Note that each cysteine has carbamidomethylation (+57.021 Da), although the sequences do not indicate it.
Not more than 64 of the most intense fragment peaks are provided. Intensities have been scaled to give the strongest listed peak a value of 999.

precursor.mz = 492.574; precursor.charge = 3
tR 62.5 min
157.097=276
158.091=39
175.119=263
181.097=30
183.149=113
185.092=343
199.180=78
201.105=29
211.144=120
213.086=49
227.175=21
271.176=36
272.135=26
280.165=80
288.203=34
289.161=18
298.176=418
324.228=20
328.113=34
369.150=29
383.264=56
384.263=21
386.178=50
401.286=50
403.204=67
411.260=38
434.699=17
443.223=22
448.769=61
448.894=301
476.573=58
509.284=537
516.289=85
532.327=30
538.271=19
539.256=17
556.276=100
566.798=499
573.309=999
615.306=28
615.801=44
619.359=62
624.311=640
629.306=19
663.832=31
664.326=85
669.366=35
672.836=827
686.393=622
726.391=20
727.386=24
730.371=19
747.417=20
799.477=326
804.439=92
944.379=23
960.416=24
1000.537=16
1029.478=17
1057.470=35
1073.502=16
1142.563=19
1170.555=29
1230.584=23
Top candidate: MPDDGRGQSMLIR (99%)
Modified residues: none
Bonds covered: 11 of 12
Protein: Cell shape-determining protein MreB (mreB, Q5LWC2)
Position in protein: 226-238
Organism: Ruegeria pomeroyi
Observed mass: 1474.700 Da
Peak labels:
157.097=276 "n/a"
158.091=39 "y(1)-NH3"
175.119=263 "y(1)"
181.097=30 "n/a"
183.149=113 "n/a"
185.092=343 "PD-CO internal"
199.180=78 "LI-CO internal"
201.105=29 "a(2)"
211.144=120 "n/a"
213.086=49 "PD internal"
227.175=21 "LI internal"
271.176=36 "y(2)-NH3"
272.135=26 "n/a"
280.165=80 "n/a"
288.203=34 "y(2)"
289.161=18 "n/a"
298.176=418 "n/a"
324.228=20 "n/a"
328.113=34 "PDD internal"
369.150=29 "n/a"
383.264=56 "n/a"
384.263=21 "y(3)-NH3"
386.178=50 "DGRG internal"
401.286=50 "y(3)"
403.204=67 "n/a"
411.260=38 "n/a"
434.699=17 "n/a"
443.223=22 "n/a"
448.769=61 "n/a"
448.894=301 "y(12)³⁺"
476.573=58 "n/a"
509.284=537 "y(9)²⁺"
516.289=85 "n/a"
532.327=30 "y(4)"
538.271=19 "n/a"
539.256=17 "n/a"
556.276=100 "n/a"
566.798=499 "y(10)²⁺"
573.309=999 "n/a"
615.306=28 "y(11)-H2O²⁺"
615.801=44 "y(11)-NH3²⁺"
619.359=62 "y(5)"
624.311=640 "y(11)²⁺"
629.306=19 "n/a"
663.832=31 "y(12)-H2O²⁺"
664.326=85 "y(12)-NH3²⁺"
669.366=35 "n/a"
672.836=827 "y(12)²⁺"
686.393=622 "n/a"
726.391=20 "n/a"
727.386=24 "n/a"
730.371=19 "n/a"
747.417=20 "y(6)"
799.477=326 "n/a"
804.439=92 "y(7)"
944.379=23 "b(9)"
960.416=24 "n/a"
1000.537=16 "y(9)-NH3"
1029.478=17 "n/a"
1057.470=35 "n/a"
1073.502=16 "n/a"
1142.563=19 "n/a"
1170.555=29 "n/a"
1230.584=23 "y(11)-NH3"

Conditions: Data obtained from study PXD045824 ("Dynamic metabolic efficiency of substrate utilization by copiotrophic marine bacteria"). Organisms in this study: Alteromonas macleodii and Ruegeria pomeroyi DSS-3. Two copiotrophic marine bacteria, Ruegeria pomeroyi DSS-3 and Alteromonas macleodii MIT1002, were grown in batch culture on glucose, acetate, or both at equal carbon equivalents. Growth, uptake, respiration and gene and protein expression were followed through the growth cycle to understand determinants of bacterial growth and carbon use efficiency. Proteomes of biological triplicates were measured by label-free LC-MS/MS. Experimental condition: strain: DSS-3; material: cells; medium: acetate. Digestion of the proteins employed trypsin. The measurements were made on Orbitrap Fusion.